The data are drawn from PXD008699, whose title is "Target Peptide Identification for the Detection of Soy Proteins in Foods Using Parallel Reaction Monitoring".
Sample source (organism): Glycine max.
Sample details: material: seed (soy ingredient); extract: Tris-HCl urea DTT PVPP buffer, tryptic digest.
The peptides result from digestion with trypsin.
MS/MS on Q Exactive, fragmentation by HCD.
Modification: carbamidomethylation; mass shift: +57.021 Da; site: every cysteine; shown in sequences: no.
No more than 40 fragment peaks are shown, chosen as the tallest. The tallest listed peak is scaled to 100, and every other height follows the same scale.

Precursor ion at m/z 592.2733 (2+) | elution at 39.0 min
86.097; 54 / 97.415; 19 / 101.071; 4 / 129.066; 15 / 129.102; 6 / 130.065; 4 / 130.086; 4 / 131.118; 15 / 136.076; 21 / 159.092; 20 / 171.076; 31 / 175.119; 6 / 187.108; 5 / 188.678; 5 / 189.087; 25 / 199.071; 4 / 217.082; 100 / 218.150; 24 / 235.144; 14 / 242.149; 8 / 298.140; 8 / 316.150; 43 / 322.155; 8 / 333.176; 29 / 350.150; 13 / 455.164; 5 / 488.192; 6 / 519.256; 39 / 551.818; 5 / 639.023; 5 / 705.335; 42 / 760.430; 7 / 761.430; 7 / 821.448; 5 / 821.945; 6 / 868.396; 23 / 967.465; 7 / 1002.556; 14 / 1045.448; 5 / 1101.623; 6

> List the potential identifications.
TDVYWWDAK (secure, 99%)

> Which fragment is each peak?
{"b2": 217.08, "b3": 316.15, "y5": 705.34, "y4": 519.26, "y3": 333.18, "a2": 189.09, "y2": 218.15, "y6": 868.40, "imm. Y": 136.08, "imm. W": 159.09, "internal YW": 350.15, "b3-H2O": 298.14, "internal YW-CO": 322.16, "y7": 967.47, "y1-H2O": 129.10, "internal WWD": 488.19, "y1-NH3": 130.09, "b2-H2O": 199.07}

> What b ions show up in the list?
b2 and b3.

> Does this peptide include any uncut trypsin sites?
Missed cleavages: none.

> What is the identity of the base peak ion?
Ion: b2. m/z: 217.082. Corresponds to the first 2 residues (TD), charge 1+.

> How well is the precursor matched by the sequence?
Expected m/z 592.2746; deviation -2.1 ppm.